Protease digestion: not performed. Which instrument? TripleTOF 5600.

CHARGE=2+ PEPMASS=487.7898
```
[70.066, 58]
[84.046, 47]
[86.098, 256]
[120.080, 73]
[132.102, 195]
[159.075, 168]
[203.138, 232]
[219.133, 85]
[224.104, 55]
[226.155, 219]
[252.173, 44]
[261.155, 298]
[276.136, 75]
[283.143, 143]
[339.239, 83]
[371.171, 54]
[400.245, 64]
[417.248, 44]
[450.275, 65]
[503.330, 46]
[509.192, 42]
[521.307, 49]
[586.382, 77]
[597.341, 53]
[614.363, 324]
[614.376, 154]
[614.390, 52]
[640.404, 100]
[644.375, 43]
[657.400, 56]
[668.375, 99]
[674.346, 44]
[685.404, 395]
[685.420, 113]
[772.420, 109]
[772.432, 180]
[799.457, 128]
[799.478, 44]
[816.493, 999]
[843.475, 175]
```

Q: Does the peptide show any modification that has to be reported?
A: No, there is none to report.

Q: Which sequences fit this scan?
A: {"SAPKIFQAL": "99%"}

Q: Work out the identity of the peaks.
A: 132.102 = y1, 203.138 = y2, 816.493 = y7, 159.075 = b2, 644.375 = b6, 772.432 = b7, 843.475 = b8, 226.155 = int PK, 339.239 = int PKI, 614.363 = int PKIFQ, 685.404 = int PKIFQA, 70.066 = Imm-P, 86.098 = Imm-L/I, 120.080 = Imm-F

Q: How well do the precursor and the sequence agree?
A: The error is +5.5 ppm, given a calculated m/z of 487.7871.

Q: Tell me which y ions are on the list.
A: y1, y2 and y7.

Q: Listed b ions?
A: b2, b6, b7 and b8.

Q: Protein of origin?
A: Solute carrier family 12 member 2 (SLC12A2, P55011), residues 621 to 629.